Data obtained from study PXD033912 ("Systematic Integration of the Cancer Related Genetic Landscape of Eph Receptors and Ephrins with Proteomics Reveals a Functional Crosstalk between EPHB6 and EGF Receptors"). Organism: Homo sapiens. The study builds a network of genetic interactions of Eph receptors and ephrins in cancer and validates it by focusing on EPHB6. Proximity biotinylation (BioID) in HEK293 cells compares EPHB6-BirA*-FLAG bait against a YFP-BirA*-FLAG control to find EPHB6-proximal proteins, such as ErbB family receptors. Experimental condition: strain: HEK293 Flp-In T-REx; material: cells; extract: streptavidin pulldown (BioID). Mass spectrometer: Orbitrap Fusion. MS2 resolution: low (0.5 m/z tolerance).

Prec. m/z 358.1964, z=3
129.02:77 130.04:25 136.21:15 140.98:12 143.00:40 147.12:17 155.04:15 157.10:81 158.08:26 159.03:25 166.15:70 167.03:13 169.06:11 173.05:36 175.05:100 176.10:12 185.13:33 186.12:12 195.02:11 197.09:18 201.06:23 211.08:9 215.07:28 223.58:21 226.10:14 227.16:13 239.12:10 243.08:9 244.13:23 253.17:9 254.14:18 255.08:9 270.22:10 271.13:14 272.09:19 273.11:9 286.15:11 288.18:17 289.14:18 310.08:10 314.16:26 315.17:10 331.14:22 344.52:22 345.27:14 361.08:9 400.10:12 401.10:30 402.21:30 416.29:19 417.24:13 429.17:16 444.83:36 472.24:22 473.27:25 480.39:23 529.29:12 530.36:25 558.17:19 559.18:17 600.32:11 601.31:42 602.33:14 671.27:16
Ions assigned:
* 175.05 = y1
* 157.10 = y1-18
* 143.00 = b2
* 402.21 = y3
* 473.27 = y4
* 288.18 = y2
* 671.27 = b7
* 136.21 = b3^2
* 271.13 = b3
* 400.10 = b4
* 600.32 = b6
* 253.17 = b3-18
Shortlist:
- AAKEAEANLR, strong
Mods: none; Molecular formula: C44H77N15O16; Monoisotopic mass: 1071.5673 Da; Precursor mass error: +0.1 ppm; Share of listed intensity explained: 26%; Bond coverage: 7 of 9; Observed mass: 1071.567 Da; Residues whose order the peaks leave open: A5-E6